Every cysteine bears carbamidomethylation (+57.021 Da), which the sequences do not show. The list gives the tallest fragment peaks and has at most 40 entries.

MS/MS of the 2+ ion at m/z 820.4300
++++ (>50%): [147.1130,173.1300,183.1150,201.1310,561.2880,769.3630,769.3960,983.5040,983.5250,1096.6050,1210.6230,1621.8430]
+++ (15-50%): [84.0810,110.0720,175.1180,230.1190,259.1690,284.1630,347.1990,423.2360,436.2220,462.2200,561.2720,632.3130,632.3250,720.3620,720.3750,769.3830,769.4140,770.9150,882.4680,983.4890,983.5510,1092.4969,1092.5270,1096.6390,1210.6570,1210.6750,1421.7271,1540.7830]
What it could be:
1. VTTQNLTIHAVDAEK 99%
Modifications: none
Formula: C70H118N20O25
Monoisotopic mass: 1638.8577 Da
Mass error: -7.5 ppm
Intensity explained: 49%
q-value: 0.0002
Protein: Large ribosomal subunit protein uL3 (rplC, A0A2U8NMQ9)
Residues: 174-188
Organism: Streptomyces globisporus
Residues the ladder does not order: T3-Q4, A13-E14
Fragment matches: 84.08 is imm K-17 | 110.07 is imm H | 147.11 is y1 | 173.13 is a2 | 183.12 is b2-18 | 284.16 is b3-18 | 347.20 is y3 | 423.24 is int(TIHA) | 462.22 is y4 | 561.29 is y5 | 632.33 is y6 | 720.38 is y13(2+) | 769.38 is y7 | 770.92 is y14(2+) | 882.47 is y8 | 983.53 is y9 | 1096.61 is y10 | 1210.66 is y11 | 1421.73 is y13-18 | 1540.78 is y14

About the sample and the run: organism=Streptomyces globisporus. Conditions of this sample: material: mycelium; setting: rhizosphere isolate of wild medicinal plants; medium: ISP-4 broth; time: 3 days growth; extract: intracellular proteins, tryptic digest. Enzyme: trypsin. The mass spectrometer used for acquisition was TripleTOF 5600.